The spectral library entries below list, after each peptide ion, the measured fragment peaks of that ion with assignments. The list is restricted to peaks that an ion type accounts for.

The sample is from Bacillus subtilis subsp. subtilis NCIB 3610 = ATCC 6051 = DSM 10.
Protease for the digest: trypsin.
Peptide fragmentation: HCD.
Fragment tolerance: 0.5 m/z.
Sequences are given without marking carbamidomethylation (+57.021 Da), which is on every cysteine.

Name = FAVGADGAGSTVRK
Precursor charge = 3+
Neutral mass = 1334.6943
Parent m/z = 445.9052
Product m/z	Relative intensity	Ion
219.14	63	b2+
303.22	10	y2+
318.08	5	b3+
324.29	13	y6++
359.88	13	y7++
375.19	10	b4+
388.47	36	y8++
402.23	11	y3+
418.17	10	a5+
428.17	20	b5-H2O+
429.18	6	b5-H2O+ M+1
481.46	21	y10++
503.28	16	y4+
504.30	5	y4+ M+1
509.89	100	y11++
559.52	70	y12++
590.24	22	y5+
591.27	11	y5+ M+1
594.98	24	y13++
629.27	6	y6-H2O+
647.30	90	y6+
648.32	24	y6+ M+1
718.32	19	y7+
719.29	7	y7+ M+1
775.28	42	y8+
776.33	17	y8+ M+1
872.36	5	y9-H2O+
890.39	30	y9+
891.36	15	y9+ M+1
961.49	6	y10+
1018.44	24	y11+
1019.47	11	y11+ M+1
Conf.: 99%

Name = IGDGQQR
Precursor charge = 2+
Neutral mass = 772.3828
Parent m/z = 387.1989
Product m/z	Relative intensity	Ion
303.12	3	y2+
431.21	2	y3+
488.23	33	y4+
489.19	5	y4+ M+1
603.22	26	y5+
604.27	4	y5+ M+1
642.23	3	y6-H2O+
643.22	5	y6-NH3+
660.24	100	y6+
661.22	14	y6+ M+1
Conf.: 99%

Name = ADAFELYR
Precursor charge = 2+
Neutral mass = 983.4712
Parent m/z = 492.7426
Product m/z	Relative intensity	Ion
230.22	10	a3+
240.14	13	b3-H2O+
258.11	32	b3+
321.18	13	y2-NH3+
338.19	17	y2+
364.44	11	y5++
387.11	5	b4-H2O+
434.12	8	y3-NH3+
451.24	51	y3+
452.26	10	y3+ M+1
484.17	79	precursor-H2O++
562.32	10	y4-H2O+
580.21	100	y4+
581.21	22	y4+ M+1
727.26	82	y5+
728.39	22	y5+ M+1
798.29	69	y6+
799.33	19	y6+ M+1
913.41	21	y7+
914.43	7	y7+ M+1
Conf.: 99%